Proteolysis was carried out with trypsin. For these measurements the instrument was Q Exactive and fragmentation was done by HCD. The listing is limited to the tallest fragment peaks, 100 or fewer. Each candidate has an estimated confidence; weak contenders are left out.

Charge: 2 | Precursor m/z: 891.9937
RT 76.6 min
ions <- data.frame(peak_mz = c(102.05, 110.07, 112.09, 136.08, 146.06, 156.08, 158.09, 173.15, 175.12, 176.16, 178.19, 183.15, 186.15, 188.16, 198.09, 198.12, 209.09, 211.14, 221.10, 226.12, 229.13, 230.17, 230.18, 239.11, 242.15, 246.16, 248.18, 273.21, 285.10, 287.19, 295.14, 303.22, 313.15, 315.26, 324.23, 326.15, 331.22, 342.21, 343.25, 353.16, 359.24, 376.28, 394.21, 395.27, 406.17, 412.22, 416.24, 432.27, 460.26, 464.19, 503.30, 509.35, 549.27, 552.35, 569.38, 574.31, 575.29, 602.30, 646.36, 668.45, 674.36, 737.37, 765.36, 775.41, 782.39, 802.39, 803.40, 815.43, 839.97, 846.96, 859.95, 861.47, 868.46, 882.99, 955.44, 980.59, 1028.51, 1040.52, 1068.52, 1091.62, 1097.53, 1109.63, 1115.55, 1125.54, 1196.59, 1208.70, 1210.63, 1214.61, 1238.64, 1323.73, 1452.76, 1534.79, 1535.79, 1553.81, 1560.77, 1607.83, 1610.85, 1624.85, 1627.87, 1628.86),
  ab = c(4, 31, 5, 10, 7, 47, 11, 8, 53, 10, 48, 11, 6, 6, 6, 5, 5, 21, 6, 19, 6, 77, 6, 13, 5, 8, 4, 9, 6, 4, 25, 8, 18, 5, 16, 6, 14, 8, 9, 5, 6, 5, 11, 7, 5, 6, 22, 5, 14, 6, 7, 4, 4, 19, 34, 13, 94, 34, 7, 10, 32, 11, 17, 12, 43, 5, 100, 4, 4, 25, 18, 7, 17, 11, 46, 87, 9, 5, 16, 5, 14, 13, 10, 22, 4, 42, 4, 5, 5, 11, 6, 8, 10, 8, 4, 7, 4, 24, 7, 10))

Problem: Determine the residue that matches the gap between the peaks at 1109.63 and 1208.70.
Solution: The separation is 99.07, consistent with valine (V) at residue mass 99.07.

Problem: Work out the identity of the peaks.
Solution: {"175.12": "y1 +R", "246.16": "y2 +A", "359.24": "y3 +L", "569.38": "y5 +PL", "668.45": "y6 +V", "980.59": "y9 +PQS", "1109.63": "y10 +E", "1208.70": "y11 +V", "1323.73": "y12 +D", "1452.76": "y13 +E", "331.22": "b1 +[TMT6plex]-T", "460.26": "b2 +E", "575.29": "b3 +D", "674.36": "b4 +V", "803.40": "b5 +E", "1028.51": "b7 +PQ", "1115.55": "b8 +S", "1214.61": "b9 +V", "158.09": "y1-NH3", "229.13": "y2-NH3", "342.21": "y3-NH3", "552.35": "y5-NH3", "1091.62": "y10-H2O", "1097.53": "b8-H2O", "1196.59": "b9-H2O", "303.22": "a1", "432.27": "a2", "646.36": "a4", "775.41": "a5", "882.99": "prec-H2O 2+", "183.15": "internal PL-CO", "198.12": "internal PQ-CO", "211.14": "internal PL", "226.12": "internal PQ", "295.14": "internal PQS-H2O", "313.15": "internal PQS", "324.23": "internal PLL", "395.27": "internal PLLA", "412.22": "internal PQSV", "102.05": "imm(E)", "112.09": "imm(R-NH3)", "230.17": "tag ion"}

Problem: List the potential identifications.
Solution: [TMT6plex]-TEDVEPQSVPLLAR, probability 0.99

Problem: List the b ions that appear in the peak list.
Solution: b1, b2, b3, b4, b5, b7, b8 and b9.

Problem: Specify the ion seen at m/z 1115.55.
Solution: That peak, m/z 1115.55, is b8: the first 8 residues (TEDVEPQS), charge 1+.

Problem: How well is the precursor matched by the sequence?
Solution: Expected m/z 891.9936; deviation +0.1 ppm.